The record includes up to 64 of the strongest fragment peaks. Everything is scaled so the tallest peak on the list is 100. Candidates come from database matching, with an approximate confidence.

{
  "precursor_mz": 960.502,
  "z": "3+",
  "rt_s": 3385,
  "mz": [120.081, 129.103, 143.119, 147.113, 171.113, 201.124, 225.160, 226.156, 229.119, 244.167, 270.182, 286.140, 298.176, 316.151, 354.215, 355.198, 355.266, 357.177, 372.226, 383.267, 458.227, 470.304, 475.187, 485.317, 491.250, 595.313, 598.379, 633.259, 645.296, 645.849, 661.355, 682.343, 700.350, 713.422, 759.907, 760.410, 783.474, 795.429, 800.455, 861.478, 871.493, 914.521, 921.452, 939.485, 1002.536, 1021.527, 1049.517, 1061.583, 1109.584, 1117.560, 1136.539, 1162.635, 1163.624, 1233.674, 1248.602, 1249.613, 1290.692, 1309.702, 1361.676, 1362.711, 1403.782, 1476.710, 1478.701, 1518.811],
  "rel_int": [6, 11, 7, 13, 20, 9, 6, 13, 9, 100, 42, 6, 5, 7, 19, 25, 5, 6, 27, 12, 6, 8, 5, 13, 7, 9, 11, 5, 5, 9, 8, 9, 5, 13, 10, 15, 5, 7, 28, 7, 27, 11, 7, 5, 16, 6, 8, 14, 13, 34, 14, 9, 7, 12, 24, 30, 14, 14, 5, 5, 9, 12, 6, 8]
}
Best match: AVVISGAGKMFTAGIDLMDMASDILQPK (99%)
Modified residues: none | Elemental formula: C126H211N31O39S3 | Matched intensity: 78% | Backbone bonds with an ion: 21 of 27 | Taxon: Homo sapiens | Observed mass: 2878.484 Da
Peak labels: 244.167 = y2 | 270.182 = b3 | 1117.560 = y10 | 1249.613 = y11 13C | 800.455 = y7 | 871.493 = y8 | 372.226 = y3 | 355.198 = y3-NH3 | 1248.602 = y11 | 171.113 = b2 | 354.215 = y3-H2O | 1002.536 = y9 | 760.410 = b16++ 13C | 1290.692 = b14 | 1061.583 = b11 | 226.156 = y2-H2O | 713.422 = y6 | 147.113 = y1 | 1476.710 = y13 | 383.267 = b4 | 1233.674 = b13 | 129.103 = y1-H2O | 914.521 = b10 | 759.907 = b16++ | 1162.635 = b12 | 229.119 = int ID | 201.124 = int IS | 1403.782 = b15 | 645.849 = b14++ | 470.304 = b5 | 1518.811 = b16 | 143.119 = a2 | 316.151 = int SDI | 357.177 = int AGID | 120.081 = imm F | 286.140 = int GID | 1361.676 = y12 | 783.474 = b9 | 475.187 = int DLMD | 939.485 = b19++

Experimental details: Species: Homo sapiens. The digesting enzyme was trypsin. The fragmentation method was HCD.